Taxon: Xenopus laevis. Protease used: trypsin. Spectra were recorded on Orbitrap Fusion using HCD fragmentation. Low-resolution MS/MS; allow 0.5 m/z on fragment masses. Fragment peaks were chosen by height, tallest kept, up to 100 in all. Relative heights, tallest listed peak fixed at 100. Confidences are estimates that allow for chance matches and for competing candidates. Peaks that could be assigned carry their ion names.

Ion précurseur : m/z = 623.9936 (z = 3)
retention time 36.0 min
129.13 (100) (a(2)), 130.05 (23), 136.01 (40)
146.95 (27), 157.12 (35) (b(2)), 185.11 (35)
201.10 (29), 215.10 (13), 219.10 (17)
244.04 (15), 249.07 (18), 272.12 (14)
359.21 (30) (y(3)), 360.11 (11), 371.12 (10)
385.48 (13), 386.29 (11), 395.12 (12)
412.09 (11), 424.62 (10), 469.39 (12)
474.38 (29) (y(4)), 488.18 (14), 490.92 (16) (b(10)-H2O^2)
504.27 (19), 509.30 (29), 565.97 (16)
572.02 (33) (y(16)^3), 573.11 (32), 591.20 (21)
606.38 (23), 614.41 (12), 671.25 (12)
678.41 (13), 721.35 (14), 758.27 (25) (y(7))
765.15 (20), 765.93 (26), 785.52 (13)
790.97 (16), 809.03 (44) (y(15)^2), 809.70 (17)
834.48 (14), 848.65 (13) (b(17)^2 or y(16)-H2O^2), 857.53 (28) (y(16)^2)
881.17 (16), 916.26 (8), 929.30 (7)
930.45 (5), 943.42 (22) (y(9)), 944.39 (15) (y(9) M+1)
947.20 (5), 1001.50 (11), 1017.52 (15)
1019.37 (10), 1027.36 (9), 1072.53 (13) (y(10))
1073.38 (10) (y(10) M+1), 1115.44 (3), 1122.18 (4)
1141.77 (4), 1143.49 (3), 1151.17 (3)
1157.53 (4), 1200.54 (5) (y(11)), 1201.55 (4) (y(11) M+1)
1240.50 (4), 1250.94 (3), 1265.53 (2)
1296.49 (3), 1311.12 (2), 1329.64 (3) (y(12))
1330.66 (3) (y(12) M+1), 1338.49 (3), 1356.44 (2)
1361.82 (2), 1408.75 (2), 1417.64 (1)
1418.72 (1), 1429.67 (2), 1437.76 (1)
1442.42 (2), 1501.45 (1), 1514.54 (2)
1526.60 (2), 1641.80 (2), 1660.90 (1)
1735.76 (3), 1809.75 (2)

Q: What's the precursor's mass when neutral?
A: A neutral mass of 1868.959 Da follows from (m/z − 1.00728) × 3.

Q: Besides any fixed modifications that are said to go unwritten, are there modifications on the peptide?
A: No, none.

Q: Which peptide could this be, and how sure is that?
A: GVPSSLEKEANGQVDLAR - 99%

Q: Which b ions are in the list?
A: b2.

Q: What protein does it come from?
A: Dimethylarginine dimethylaminohydrolase 2 L homeolog (ddah2.L, Q66IV9), residues 12 to 29.

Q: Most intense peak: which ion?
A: m/z 129.13 corresponds to a(2), i.e. the first 2 residues (GV), charge 1+, minus CO.

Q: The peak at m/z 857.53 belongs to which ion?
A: m/z 857.53 is y(16)^2: the last 16 residues (PSSLEKEANGQVDLAR), charge 2+.